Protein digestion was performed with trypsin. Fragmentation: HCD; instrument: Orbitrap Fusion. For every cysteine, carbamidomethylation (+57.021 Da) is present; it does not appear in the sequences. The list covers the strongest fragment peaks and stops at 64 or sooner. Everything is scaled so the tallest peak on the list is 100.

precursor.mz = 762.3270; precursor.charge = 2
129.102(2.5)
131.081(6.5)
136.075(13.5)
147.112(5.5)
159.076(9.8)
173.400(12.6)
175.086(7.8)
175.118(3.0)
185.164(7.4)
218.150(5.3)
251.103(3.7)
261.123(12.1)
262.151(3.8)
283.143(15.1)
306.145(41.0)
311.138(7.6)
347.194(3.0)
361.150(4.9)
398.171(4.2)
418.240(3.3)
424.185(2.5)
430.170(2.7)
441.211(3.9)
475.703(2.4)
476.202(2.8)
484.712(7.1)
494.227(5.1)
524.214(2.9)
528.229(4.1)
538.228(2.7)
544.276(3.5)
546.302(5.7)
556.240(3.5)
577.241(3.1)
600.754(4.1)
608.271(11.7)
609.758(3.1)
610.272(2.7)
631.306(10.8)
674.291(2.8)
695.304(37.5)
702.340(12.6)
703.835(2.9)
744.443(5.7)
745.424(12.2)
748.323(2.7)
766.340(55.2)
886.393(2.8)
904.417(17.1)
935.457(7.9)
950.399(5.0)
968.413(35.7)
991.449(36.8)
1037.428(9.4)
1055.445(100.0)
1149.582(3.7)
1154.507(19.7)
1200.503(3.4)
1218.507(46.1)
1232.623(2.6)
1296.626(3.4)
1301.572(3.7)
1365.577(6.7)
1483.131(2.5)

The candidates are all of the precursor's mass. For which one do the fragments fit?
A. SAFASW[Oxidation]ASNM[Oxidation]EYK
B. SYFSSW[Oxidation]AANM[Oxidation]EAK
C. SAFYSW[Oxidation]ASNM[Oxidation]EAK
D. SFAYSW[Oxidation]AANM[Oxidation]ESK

C, namely SAFYSW[Oxidation]ASNM[Oxidation]EAK. b and y ions matched to peaks: 6 for A, 7 for B, 17 for C and 11 for D.

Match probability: 0.90
Identified fragments: 129.102 [y1-H2O] | 131.081 [a2] | 136.075 [immonium Y] | 147.112 [y1] | 159.076 [b2] | 218.150 [y2] | 251.103 [internal YS] | 283.143 [internal FY-CO] | 306.145 [b3] | 311.138 [internal FY] | 347.194 [y3] | 361.150 [internal SW[Oxidation]A] | 398.171 [internal FYS] | 475.703 [y8-H2O++] | 476.202 [y8-NH3++] | 484.712 [y8++] | 494.227 [y4] | 524.214 [internal YSW[Oxidation]A] | 528.229 [y9++] | 538.228 [b5-H2O] | 544.276 [y5-CH4SO] | 556.240 [b5] | 600.754 [y10-H2O++] | 608.271 [y5] | 609.758 [y10++] | 631.306 [y6-CH4SO] | 674.291 [y11-H2O++] | 695.304 [y6] | 702.340 [y7-CH4SO] | 748.323 [y7-H2O] | 766.340 [y7] | 904.417 [y8-CH4SO] | 950.399 [y8-H2O] | 968.413 [y8] | 991.449 [y9-CH4SO] | 1037.428 [y9-H2O] | 1055.445 [y9] | 1154.507 [y10-CH4SO] | 1200.503 [y10-H2O] | 1218.507 [y10] | 1301.572 [y11-CH4SO] | 1365.577 [y11]